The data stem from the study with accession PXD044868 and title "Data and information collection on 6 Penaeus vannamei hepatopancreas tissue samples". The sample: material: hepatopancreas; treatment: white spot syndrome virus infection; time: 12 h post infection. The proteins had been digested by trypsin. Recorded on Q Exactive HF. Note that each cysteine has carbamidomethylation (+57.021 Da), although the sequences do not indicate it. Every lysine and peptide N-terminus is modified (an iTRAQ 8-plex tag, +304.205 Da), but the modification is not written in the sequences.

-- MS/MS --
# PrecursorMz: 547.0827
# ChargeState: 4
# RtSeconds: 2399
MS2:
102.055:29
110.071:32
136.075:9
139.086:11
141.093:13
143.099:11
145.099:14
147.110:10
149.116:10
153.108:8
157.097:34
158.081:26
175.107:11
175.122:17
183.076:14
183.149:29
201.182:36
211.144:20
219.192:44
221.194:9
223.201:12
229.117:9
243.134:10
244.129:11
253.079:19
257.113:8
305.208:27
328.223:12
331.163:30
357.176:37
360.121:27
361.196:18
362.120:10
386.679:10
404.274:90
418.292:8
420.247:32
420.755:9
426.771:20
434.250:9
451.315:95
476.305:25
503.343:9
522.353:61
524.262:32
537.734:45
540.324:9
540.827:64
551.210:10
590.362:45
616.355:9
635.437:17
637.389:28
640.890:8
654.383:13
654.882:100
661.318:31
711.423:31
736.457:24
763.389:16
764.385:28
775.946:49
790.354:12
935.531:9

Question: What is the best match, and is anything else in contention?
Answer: DKVEVELELAK - 99%

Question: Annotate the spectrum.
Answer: b6++ (654.88) | y1+ (451.32) | b4++ (540.83) | y2+ (522.35) | b8++ (775.95) | b5++ (590.36) | b7++ (711.42) | immonium E (102.06) | b3++ (476.31) | b2++ (426.77) | y3+ (635.44)

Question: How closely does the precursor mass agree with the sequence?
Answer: We calculate m/z 547.0856, so the error is -5.3 ppm.